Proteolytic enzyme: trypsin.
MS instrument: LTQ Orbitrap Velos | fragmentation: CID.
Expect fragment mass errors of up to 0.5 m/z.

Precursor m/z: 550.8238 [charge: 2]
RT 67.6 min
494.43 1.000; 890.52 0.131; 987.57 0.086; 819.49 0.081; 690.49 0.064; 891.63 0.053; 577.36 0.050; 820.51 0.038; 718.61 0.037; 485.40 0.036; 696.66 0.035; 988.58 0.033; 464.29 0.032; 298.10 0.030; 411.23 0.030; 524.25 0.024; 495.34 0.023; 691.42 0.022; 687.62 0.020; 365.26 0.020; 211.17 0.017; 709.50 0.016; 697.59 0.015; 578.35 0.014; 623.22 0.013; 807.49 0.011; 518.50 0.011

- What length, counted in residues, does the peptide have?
  Residues: 10.

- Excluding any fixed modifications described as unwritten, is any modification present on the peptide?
  No, none to report.

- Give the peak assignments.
  y3 +MSK	365.26
y4 +V	464.29
y5 +I	577.36
y6 +I	690.49
y7 +E	819.49
y8 +A	890.52
y9 +P	987.57
y9²⁺	494.43
b2 +IP	211.17
b4 +AE	411.23
b5 +I	524.25
y9-H2O²⁺	485.40
b7-H2O	718.61
y5 iso1	578.35
y6 iso1	691.42
y7 iso1	820.51
y8 iso1	891.63
y9 iso1	988.58

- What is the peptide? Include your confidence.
  1. IPAEIIVMSK (firm)

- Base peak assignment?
  m/z 494.43 is identified as y9²⁺, representing the last 9 residues (PAEIIVMSK), charge 2+.

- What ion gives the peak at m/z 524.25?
  m/z 524.25 is labelled b5, which refers to the first 5 residues (IPAEI), charge 1+.

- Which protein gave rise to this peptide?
  Alkaline amylopullulanas (mhp605, Q5ZZV2, Mesomycoplasma hyopneumoniae), residues 56 to 65.

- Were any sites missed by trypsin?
  No site was missed.